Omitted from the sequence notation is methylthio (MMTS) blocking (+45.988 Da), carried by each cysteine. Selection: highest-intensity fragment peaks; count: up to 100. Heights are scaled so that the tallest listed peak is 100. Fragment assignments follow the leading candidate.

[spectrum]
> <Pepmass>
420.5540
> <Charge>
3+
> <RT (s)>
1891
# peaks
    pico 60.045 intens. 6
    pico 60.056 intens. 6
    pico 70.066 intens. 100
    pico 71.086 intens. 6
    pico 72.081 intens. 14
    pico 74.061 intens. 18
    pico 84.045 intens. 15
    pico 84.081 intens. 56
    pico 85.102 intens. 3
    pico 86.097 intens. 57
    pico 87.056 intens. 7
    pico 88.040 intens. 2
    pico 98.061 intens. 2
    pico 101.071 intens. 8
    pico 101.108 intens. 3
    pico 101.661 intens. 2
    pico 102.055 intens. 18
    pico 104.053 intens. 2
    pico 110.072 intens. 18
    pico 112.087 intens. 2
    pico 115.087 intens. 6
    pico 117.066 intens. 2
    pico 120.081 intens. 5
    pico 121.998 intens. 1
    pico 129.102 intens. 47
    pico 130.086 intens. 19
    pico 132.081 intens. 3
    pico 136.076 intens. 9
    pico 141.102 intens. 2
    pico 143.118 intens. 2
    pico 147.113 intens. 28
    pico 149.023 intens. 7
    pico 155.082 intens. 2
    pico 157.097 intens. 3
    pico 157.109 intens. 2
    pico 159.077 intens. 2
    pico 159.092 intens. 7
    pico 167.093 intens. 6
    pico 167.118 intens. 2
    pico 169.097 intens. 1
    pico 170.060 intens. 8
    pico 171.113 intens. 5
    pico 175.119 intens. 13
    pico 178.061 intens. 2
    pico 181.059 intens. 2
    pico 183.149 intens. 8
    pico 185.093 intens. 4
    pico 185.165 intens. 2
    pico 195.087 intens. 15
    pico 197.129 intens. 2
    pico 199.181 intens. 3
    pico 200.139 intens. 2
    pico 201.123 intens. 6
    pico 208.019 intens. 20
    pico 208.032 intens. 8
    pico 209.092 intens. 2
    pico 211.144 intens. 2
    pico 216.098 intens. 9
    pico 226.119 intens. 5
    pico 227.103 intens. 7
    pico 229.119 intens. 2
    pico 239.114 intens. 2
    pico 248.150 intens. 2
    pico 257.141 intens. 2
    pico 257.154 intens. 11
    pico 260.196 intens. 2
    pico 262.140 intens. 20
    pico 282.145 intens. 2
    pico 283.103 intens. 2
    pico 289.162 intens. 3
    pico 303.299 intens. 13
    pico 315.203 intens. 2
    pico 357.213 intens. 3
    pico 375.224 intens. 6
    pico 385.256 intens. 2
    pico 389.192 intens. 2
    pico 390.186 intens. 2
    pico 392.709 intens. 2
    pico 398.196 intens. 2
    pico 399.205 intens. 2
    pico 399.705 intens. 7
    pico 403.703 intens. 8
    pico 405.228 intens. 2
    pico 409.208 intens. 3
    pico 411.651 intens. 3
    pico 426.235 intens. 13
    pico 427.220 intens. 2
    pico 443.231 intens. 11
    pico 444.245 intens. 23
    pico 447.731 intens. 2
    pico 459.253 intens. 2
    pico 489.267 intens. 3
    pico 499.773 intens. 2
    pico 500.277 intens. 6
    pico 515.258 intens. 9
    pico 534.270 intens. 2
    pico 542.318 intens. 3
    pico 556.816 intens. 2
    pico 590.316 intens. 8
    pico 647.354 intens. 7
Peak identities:
y1 147.113
y1(2+) 74.061
y2 262.140
y3 375.224
y4 489.267
y5 590.316
b3 357.213
b4 444.245
y1-H2O 129.102
y1-NH3 130.086
y7-H2O(2+) 399.705
b2-NH3 211.144
b4-H2O 426.235
b4-NH3 427.220
a1 101.108
Imm-S 60.045
Imm-P 70.066
Imm-V 72.081
Imm-E-H2O 84.045
Imm-K-NH3 84.081
Imm-L/I 86.097
Imm-N 87.056
Imm-D 88.040
Imm-E 102.055
ID: KVESPETNIDK
ID confidence: confident, 99%
Elemental formula: C53H90N14O21; Calculated monoisotopic mass: 1258.6405 Da; Matched intensity: 58%; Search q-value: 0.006; Taxon: Mus musculus; Precursor neutral mass: 1258.640 Da; Residues whose order the peaks leave open: K1-E3, P5-E6

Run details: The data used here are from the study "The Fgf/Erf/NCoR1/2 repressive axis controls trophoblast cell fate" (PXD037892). Sample: Mus musculus. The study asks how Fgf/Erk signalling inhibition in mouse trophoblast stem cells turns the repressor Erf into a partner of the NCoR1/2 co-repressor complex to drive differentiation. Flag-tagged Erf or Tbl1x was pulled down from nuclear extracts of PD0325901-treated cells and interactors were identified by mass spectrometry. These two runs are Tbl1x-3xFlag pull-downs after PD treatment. Recorded for this sample: strain: TSGFP trophoblast stem cell line; material: trophoblast stem cells; genotype: Tbl1x-3xFlag overexpression; treatment: PD0325901; dose: 3 µM; extract: anti-FLAG co-immunoprecipitation of nuclear extract, on-bead digest; method: Q Exactive HF. The digesting enzyme was trypsin. Fragmentation was done with HCD.